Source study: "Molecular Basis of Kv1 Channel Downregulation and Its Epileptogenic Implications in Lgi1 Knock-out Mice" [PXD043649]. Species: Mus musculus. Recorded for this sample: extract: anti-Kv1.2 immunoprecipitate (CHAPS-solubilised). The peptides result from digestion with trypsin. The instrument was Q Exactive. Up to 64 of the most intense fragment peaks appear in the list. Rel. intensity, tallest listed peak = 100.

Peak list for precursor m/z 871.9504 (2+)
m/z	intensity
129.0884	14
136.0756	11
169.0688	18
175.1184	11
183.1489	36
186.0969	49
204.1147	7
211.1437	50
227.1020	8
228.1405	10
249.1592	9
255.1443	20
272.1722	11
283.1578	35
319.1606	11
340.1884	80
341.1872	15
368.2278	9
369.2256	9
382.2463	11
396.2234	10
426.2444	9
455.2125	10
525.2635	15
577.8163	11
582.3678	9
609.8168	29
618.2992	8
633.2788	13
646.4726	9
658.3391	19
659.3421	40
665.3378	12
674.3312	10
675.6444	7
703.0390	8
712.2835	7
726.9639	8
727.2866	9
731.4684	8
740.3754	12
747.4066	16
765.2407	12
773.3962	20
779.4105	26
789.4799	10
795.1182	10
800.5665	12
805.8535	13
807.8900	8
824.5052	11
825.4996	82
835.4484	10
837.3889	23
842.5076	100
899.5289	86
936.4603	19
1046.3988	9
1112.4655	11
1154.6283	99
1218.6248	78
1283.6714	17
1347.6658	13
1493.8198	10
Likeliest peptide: GQPLEPK(+57.02)VYTM(+15.99)GPPR (0.75) or something unlisted (0.25)
Matched peaks:
129.0884	14	?
136.0756	11	Y immonium
169.0688	18	?
175.1184	11	y1
183.1489	36	?
186.0969	49	?
204.1147	7	?
211.1437	50	?
227.1020	8	?
228.1405	10	?
249.1592	9	?
255.1443	20	a3
272.1722	11	y2
283.1578	35	?
319.1606	11	?
340.1884	80	PLE internal
341.1872	15	?
368.2278	9	a4
369.2256	9	y3
382.2463	11	PK(+57.02)V internal
396.2234	10	b4
426.2444	9	y4
455.2125	10	?
525.2635	15	b5
577.8163	11	y10-CH4SO++
582.3678	9	?
609.8168	29	y10++
618.2992	8	?
633.2788	13	?
646.4726	9	?
658.3391	19	?
659.3421	40	?
665.3378	12	y11-H2O++
674.3312	10	y6
675.6444	7	?
703.0390	8	?
712.2835	7	?
726.9639	8	?
727.2866	9	?
731.4684	8	?
740.3754	12	?
747.4066	16	y13-CH4SO++
765.2407	12	?
773.3962	20	y7-CH4SO
779.4105	26	y13++
789.4799	10	?
795.1182	10	?
800.5665	12	?
805.8535	13	?
807.8900	8	?
824.5052	11	?
825.4996	82	?
835.4484	10	?
837.3889	23	y7
842.5076	100	?
899.5289	86	?
936.4603	19	y8
1046.3988	9	?
1112.4655	11	?
1154.6283	99	y10-CH4SO
1218.6248	78	y10
1283.6714	17	y11-CH4SO
1347.6658	13	y11
1493.8198	10	?